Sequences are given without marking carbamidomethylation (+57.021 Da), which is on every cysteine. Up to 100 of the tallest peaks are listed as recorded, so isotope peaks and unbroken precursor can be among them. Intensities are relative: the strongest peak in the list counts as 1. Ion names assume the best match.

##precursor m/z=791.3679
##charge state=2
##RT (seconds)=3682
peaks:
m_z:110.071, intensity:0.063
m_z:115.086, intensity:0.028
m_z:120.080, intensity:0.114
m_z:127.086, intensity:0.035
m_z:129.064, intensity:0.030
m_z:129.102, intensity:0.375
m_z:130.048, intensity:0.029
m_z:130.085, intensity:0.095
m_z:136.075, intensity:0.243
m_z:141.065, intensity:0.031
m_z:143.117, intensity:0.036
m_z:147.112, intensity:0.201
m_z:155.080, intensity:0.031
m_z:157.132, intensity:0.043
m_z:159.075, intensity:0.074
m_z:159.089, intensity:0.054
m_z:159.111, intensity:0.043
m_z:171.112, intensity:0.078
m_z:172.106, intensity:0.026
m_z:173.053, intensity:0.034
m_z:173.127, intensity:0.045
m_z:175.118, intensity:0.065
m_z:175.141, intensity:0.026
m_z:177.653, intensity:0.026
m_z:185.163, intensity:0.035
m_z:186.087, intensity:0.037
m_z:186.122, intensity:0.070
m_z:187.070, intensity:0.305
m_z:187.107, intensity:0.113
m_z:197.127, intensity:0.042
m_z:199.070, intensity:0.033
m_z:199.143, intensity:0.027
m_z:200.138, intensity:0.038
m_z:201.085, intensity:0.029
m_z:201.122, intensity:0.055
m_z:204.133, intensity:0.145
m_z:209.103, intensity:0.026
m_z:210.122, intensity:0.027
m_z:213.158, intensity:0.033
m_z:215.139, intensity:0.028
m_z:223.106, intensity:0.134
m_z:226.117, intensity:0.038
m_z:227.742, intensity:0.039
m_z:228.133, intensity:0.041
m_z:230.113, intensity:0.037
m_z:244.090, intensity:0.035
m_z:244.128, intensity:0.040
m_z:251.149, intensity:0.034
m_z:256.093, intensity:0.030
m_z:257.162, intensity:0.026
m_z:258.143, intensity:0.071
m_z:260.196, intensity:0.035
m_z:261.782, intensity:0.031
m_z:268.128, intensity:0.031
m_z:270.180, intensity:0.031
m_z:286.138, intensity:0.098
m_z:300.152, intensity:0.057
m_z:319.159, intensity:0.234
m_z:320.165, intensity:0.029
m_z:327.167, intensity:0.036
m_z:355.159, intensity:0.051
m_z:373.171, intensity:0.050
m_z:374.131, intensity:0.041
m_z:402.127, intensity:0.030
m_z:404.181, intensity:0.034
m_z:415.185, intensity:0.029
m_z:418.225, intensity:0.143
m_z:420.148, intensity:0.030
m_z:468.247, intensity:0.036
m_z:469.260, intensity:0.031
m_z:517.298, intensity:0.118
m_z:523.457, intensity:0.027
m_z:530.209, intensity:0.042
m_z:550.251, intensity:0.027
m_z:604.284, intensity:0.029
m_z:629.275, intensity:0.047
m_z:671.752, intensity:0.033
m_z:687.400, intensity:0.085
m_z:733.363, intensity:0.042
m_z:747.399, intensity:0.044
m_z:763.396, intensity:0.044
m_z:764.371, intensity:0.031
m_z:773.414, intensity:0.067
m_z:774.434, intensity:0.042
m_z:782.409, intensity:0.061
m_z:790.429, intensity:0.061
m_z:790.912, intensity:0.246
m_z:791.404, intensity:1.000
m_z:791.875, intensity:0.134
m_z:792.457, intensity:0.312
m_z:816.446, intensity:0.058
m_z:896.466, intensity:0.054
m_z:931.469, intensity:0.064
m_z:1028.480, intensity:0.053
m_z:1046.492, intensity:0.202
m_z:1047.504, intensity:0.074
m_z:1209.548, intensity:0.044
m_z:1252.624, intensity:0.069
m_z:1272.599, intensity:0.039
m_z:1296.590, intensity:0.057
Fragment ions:
- 147.112: y1 +K
- 204.133: y2 +G
- 319.159: y3 +D
- 418.225: y4 +V
- 517.298: y5 +V
- 687.400: y7 +GI
- 816.446: y8 +E
- 931.469: y9 +D
- 1046.492: y10 +D
- 1209.548: y11 +Y
- 1296.590: y12 +S
- 187.070: b2 +GE
- 286.138: b3 +V
- 373.171: b4 +S
- 129.102: y1-H2O
- 130.085: y1-NH3
- 186.122: y2-H2O
- 187.107: y2-NH3
- 1028.480: y10-H2O
- 268.128: b3-H2O
- 355.159: b4-H2O
- 159.075: a2
- 258.143: a3
- 143.117: internal GI-CO
- 171.112: internal GI
- 173.053: internal DG
- 185.163: internal IV-CO
- 199.143: internal VV
- 213.158: internal IV
- 270.180: internal GIV
- 300.152: internal EGI
- 136.075: imm Y
- 320.165: y3 iso1
- 1047.504: y10 iso1
Interpretation: GEVSYDDEGIVVDGK
Conf.: firm
Elemental formula: C67H104N16O28
Calculated monoisotopic mass: 1580.7206 Da
Intensity explained: 45%
Bond coverage: 12 of 14
Measured neutral mass: 1580.721 Da
Peptide ends: one end was not made by the enzyme
Order taken from the database: G1-E2, G9-I10

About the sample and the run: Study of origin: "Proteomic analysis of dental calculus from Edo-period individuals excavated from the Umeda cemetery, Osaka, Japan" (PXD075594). For digestion, trypsin was used. Data were collected with HCD fragmentation on Q Exactive Plus.